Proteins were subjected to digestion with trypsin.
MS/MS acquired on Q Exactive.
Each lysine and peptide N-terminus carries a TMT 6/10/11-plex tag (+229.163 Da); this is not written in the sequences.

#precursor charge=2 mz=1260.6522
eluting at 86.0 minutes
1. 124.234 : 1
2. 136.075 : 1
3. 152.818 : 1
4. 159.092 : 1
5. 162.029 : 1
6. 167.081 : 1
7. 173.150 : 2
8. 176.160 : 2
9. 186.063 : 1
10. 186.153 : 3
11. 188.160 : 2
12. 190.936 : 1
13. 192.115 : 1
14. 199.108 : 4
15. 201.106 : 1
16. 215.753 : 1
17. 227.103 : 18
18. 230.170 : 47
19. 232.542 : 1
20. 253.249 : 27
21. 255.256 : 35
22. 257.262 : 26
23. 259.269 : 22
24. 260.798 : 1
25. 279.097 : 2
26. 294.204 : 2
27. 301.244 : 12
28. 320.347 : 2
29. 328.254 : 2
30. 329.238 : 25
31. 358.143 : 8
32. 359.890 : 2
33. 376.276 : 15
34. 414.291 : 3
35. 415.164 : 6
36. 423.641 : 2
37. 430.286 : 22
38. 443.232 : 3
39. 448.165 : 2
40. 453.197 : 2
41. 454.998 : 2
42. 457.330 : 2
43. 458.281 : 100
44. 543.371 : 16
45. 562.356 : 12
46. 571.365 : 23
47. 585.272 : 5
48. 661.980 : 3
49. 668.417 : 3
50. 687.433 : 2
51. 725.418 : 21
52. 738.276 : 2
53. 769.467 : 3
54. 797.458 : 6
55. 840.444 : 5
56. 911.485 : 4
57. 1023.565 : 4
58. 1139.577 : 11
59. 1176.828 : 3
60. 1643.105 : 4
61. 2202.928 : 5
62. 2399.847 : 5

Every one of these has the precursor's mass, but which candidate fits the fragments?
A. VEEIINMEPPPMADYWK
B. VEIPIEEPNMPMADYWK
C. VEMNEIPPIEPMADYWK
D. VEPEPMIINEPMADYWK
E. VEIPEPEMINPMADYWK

Pick E, VEIPEPEMINPMADYWK. Matching the b and y ions to the spectrum gives 8 for A, 10 for B, 8 for C, 8 for D and 12 for E.

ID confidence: very high
Ion assignments:
- b2, 458.28
- whole tag, 230.17
- b1, 329.24
- b3, 571.37
- a2, 430.29
- y3, 725.42
- internal PE, 227.10
- a3, 543.37
- y1, 376.28
- a1, 301.24
- y2, 562.36
- y7, 1139.58
- internal PEM, 358.14
- b5, 797.46
- internal PMAD, 415.16
- y4, 840.44
- internal PEMIN, 585.27
- internal PE-CO, 199.11
- b7, 1023.57
- y5, 911.49
- a5, 769.47
- b4, 668.42
- internal PEPE, 453.20
- internal DY, 279.10
- immonium Y, 136.08
- immonium W, 159.09